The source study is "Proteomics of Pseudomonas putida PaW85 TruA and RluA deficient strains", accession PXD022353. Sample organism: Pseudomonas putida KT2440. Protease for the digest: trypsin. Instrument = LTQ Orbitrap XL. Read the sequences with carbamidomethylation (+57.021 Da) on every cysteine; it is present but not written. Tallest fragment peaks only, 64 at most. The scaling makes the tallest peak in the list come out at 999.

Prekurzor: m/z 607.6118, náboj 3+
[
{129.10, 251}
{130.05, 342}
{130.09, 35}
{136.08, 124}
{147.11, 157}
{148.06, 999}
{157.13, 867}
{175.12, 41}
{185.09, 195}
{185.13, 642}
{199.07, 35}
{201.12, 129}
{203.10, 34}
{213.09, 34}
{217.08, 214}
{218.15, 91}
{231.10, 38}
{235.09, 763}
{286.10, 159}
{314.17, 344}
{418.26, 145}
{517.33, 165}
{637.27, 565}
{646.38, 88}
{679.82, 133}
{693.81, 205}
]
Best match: ALEMMDKHAMDLLSSE (90%)
Modifications: none
Monoisotopic mass: 1819.8154 Da
Precursor error: -1.0 ppm
Intensity explained: 75%
Bond coverage: 6 of 15
Protein: Cell shape-determining protein MreB (mreB, Q88PB7)
Location: 357-372
Precursor neutral mass: 1819.814 Da
Assignments: 148.06: y1, 235.09: y2, 185.13: b2, 314.17: b3, 637.27: b11^2+, 693.81: b12^2+, 130.05: y1-H2O, 217.08: y2-H2O, 157.13: a2, 201.12: int LS